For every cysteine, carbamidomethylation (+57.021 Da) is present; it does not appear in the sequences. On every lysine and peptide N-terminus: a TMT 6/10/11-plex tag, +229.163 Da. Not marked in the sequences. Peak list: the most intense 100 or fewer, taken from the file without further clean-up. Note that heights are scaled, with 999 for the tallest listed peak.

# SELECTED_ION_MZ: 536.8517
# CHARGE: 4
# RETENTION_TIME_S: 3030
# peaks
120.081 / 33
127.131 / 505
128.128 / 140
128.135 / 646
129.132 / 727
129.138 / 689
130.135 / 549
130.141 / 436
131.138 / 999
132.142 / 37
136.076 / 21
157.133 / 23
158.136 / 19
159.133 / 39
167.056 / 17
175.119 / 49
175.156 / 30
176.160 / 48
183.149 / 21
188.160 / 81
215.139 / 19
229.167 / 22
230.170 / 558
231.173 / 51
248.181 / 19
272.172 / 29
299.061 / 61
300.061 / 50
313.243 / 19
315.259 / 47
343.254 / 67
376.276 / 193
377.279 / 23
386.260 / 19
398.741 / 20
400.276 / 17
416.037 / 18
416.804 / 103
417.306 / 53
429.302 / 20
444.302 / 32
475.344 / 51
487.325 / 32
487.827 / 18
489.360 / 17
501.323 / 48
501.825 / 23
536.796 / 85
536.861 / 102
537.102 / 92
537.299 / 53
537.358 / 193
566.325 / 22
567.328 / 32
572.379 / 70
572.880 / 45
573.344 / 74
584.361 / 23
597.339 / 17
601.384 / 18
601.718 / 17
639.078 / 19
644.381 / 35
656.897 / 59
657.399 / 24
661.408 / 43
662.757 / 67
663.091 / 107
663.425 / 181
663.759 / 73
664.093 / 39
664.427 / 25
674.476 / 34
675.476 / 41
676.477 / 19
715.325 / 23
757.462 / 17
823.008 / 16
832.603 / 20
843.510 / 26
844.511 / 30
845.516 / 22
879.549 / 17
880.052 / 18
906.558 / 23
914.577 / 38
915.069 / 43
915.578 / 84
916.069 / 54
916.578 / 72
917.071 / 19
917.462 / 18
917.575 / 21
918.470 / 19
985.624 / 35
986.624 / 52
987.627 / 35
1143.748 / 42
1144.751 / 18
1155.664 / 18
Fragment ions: 376.276 y1 +K | 475.344 y2 +V | 832.603 y3 +K | 416.804 y3^2+ | 1143.748 y6 +PVD | 572.379 y6^2+ | 601.384 y10^3+ | 343.254 b1 +L | 444.302 b2 +T | 573.344 b3 +E | 644.381 b4 +A | 501.323 b5^2+ +K | 656.897 b8^2+ +PVD | 315.259 a1 | 230.170 intact tag | 127.131 tag reporter | 128.128 tag reporter | 128.135 tag reporter | 129.132 tag reporter | 129.138 tag reporter | 130.135 tag reporter | 130.141 tag reporter | 131.138 tag reporter | 132.142 tag reporter isotope | 231.173 intact tag isotope | 377.279 y1 isotope | 417.306 y3^2+ isotope | 501.825 b5^2+ isotope | 572.880 y6^2+ isotope | 601.718 y10^3+ isotope | 657.399 b8^2+ isotope | 1144.751 y6 isotope
Rank 1: LTEAKPVDKVK
Confidence: 99%
Elemental formula: C87[13C]16H178N18[15N]4O25; Calculated monoisotopic mass: 2143.3752 Da; Backbone bonds with an ion: 8 of 10; Protein match: Large ribosomal subunit protein bL12m (Mrpl12, Q9DB15); Organism: Mus musculus; Observed mass: 2143.378 Da

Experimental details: The sample is from Mus musculus. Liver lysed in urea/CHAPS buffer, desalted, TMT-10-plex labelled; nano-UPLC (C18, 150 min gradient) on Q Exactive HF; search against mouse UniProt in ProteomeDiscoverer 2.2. Experimental condition: material: liver. The proteins had been digested by trypsin. Mass spectrometer: Q Exactive HF.